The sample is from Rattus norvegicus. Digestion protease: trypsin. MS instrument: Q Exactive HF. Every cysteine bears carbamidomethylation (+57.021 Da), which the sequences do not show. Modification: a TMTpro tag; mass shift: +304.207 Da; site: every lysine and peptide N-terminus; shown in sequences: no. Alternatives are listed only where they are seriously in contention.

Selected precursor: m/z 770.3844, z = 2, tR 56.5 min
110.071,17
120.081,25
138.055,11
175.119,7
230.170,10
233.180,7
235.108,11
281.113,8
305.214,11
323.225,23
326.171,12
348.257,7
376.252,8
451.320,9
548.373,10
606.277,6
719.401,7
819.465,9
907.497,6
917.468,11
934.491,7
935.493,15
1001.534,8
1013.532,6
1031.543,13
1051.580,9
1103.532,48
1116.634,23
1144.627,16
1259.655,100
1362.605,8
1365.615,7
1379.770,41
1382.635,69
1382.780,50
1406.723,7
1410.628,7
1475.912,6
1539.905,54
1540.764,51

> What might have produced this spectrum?
* REEGASPLDFD | 99%

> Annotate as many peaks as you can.
281.113 (y2); 606.277 (y5); 719.401 (b3); 934.491 (b6); 1031.543 (b7); 1144.627 (b8); 1259.655 (b9); 1406.723 (b10); 917.468 (b6-NH3); 1013.532 (b7-H2O); 1116.634 (a8); 326.171 (internal PLD); 120.081 (F immonium); 305.214 (whole tag)

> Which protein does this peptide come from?
Vesicle-fusing ATPase (Nsf, Q9QUL6), residues 734 to 744.